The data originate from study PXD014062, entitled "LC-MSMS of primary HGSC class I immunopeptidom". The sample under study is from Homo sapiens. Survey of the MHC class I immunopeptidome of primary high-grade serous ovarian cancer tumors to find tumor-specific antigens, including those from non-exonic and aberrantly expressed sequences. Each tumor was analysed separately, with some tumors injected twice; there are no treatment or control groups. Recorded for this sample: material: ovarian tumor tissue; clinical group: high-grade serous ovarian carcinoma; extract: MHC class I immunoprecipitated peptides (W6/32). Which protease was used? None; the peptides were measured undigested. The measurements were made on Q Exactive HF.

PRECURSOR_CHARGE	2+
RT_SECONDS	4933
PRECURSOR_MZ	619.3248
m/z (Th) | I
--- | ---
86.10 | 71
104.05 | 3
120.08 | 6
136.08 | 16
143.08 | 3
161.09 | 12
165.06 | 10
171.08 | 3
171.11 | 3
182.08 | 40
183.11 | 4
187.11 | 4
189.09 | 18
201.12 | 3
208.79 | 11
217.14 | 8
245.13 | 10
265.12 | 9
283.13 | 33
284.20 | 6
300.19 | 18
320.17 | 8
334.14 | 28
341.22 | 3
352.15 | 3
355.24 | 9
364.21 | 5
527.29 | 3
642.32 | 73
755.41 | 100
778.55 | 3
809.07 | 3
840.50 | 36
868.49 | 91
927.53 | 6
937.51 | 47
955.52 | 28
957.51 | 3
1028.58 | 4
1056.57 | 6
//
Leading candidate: RQLEDILSTY (99%)
Modifications: none | Chemical formula: C54H88N14O19 | Monoisotopic mass: 1236.6350 Da | Precursor error: +0.0 ppm | Share of listed intensity explained: 81% | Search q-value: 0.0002 | Protein: Alpha-taxilin (TXLNA, P40222) | Organism: Homo sapiens | Precursor neutral mass: 1236.635 Da
Explained peaks:
mz,ion
86.10,imm. L/I
136.08,imm. Y
161.09,internal-ST-28
171.08,internal-ST-18
182.08,y1
183.11,internal-LS-18
189.09,internal-ST
201.12,internal-LS
265.12,y2-18
283.13,y2
352.15,y3-18
527.29,b4
642.32,b5
755.41,b6
840.50,a7
868.49,b7
927.53,a8
937.51,b8-18
955.52,b8
1028.58,a9
1056.57,b9